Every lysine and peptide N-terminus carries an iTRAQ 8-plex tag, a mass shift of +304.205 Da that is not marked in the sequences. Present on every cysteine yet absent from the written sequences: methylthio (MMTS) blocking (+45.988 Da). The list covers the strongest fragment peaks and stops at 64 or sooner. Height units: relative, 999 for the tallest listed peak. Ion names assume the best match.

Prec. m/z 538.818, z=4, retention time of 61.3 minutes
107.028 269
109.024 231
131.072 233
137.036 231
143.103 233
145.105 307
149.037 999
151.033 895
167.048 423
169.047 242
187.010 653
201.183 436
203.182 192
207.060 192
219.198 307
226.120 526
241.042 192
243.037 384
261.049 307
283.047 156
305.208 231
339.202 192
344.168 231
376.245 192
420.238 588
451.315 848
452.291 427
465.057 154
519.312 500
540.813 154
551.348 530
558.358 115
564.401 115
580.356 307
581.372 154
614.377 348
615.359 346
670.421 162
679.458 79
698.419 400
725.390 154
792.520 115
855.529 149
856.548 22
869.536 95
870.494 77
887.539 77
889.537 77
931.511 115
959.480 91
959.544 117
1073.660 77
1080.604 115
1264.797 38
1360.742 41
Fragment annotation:
451.315  y1 +K
614.377  y2 +Y
855.529  y4 +IQ
540.813  y6^2 +PQ
551.348  b2 +FV
698.419  b3 +F
959.544  b5 +FN
670.421  a3
Putative peptide: FVFFNIPQIQYK (confidence 99%)
PTMs: only the fixed ones | Theoretical neutral mass: 2151.2342 Da | Share of listed intensity explained: 18% | Bond coverage: 7 of 11 | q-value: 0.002 | Source protein: Small ribosomal subunit protein mS25 (MRPS25, P82663) | Residues: 47-58 | Measured neutral mass: 2151.243 Da

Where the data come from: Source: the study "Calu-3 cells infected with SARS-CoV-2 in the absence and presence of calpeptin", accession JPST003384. Sample origin: Homo sapiens. Sample conditions: strain: Calu-3; material: cells. The digest was prepared with trypsin. Run on TripleTOF 5600.